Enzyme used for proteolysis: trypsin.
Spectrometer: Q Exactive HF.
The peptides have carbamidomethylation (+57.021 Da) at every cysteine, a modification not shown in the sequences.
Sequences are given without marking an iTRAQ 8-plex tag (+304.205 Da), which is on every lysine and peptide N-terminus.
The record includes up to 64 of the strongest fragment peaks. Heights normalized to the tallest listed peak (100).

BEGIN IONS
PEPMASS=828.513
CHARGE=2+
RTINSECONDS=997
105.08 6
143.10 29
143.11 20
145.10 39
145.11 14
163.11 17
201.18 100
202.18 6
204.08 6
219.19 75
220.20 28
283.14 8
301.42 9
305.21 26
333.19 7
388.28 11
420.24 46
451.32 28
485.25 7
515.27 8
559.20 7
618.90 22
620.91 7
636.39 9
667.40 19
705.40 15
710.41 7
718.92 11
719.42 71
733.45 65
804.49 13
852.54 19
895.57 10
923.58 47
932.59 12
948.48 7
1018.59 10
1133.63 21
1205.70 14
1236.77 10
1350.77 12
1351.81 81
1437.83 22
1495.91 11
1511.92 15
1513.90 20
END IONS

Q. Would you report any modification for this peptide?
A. Modifications to report: none.

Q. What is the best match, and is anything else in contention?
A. DKAPGQK, 95%

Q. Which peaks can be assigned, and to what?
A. 283.14 [int PGQ]; 305.21 [intact tag]; 420.24 [b1]; 451.32 [y1]; 618.90 [y6²⁺]; 636.39 [y3]; 733.45 [y4]; 804.49 [y5]; 852.54 [b2]; 895.57 [a3]; 923.58 [b3]; 1205.70 [b6]; 1236.77 [y6]

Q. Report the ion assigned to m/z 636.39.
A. m/z 636.39 is labelled y3, which refers to the last 3 residues (GQK), charge 1+.

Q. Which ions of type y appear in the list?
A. y1, y3, y4, y5 and y6.

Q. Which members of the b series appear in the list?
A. b1, b2, b3 and b6.